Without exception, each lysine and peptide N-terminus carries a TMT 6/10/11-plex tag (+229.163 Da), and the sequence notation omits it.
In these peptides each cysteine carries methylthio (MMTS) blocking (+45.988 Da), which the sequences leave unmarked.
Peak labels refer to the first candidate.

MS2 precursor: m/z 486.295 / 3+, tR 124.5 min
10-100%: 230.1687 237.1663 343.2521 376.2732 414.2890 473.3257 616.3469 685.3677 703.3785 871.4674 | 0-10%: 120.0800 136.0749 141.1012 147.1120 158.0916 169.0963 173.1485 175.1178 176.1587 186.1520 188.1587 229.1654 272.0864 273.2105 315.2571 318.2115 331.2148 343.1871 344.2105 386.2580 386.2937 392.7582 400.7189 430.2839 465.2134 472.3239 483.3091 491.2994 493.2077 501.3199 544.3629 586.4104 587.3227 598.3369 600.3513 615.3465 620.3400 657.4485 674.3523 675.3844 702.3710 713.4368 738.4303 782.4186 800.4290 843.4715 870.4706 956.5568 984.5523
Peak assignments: 376.2732 (y1+); 473.3257 (y2+); 237.1663 (y2++); 586.4104 (y3+); 657.4485 (y4+); 956.5568 (y7+); 343.2521 (b1+); 414.2890 (b2+); 501.3199 (b3+); 616.3469 (b4+); 703.3785 (b5+); 800.4290 (b6+); 871.4674 (b7+); 984.5523 (b8+); 483.3091 (b3-H2O+); 598.3369 (b4-H2O+); 685.3677 (b5-H2O+); 782.4186 (b6-H2O+); 315.2571 (a1+); 386.2937 (a2+); 675.3844 (a5+); 843.4715 (a7+); 141.1012 (internal PA-CO); 169.0963 (internal PA); 230.1687 (tag ion)
Proposed sequence: LASDSPALPK (99%)
Modified residues: only the fixed ones
Formula: C60[13C]8H115N13[15N]2O19
Matched intensity: 85%
Bond coverage: 9 of 9
Protein match: 26S proteasome non-ATPase regulatory subunit 9 (Psmd9, Q9WTV5)
Residues: 124-133
Observed mass: 1455.863 Da

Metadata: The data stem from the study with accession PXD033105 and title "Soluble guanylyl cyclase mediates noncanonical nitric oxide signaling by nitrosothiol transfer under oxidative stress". Species listed for the study: Mus musculus and Rattus norvegicus. Protein cleavage by trypsin. Tandem mass spectra were obtained on Q Exactive HF.